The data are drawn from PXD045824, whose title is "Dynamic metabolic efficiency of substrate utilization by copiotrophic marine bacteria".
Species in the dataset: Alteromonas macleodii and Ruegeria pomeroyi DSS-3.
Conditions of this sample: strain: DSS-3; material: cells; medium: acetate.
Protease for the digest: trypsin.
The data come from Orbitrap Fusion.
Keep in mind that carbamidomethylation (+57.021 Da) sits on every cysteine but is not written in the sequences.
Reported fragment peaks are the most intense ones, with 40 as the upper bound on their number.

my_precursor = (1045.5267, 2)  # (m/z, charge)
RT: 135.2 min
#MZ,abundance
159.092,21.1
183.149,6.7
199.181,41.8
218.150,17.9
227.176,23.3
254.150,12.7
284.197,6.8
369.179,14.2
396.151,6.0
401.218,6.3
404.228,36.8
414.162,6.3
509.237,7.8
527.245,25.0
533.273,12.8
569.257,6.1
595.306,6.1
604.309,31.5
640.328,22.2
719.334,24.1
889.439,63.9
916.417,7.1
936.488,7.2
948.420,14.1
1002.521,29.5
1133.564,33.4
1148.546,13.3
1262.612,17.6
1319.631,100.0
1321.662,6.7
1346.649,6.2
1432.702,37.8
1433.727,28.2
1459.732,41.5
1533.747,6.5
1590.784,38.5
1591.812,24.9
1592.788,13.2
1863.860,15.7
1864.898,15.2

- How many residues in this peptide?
  Its length is 20 residues.

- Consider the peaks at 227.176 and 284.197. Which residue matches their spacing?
  Spacing 57.021 -> glycine (G), residue mass 57.021.

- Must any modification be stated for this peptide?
  The answer is no.

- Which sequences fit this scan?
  {"ILGSEGTLGEMLGLDAEWAK": 0.99}

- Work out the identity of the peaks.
    1319.631 y12
  889.439 y8
  199.181 a2
  1590.784 y15
  1432.702 y13
  404.228 y3
  1133.564 y10
  604.309 y5
  1002.521 y9
  719.334 y6
  227.176 b2
  640.328 b7-H2O
  159.092 imm(W)
  218.150 y2
  1262.612 y11
  1863.860 y18
  533.273 y4
  284.197 b3
  1533.747 y14

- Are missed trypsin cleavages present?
  Zero.

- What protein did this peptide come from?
  Glutamate/glutamine/aspartate/asparagine ABC transporter, periplasmic substrate-binding protein (SPO0519, Q5LW24, Ruegeria pomeroyi), residues 316 to 335.

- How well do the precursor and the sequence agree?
  That is an error of -0.6 ppm, since the calculated m/z is 1045.5274.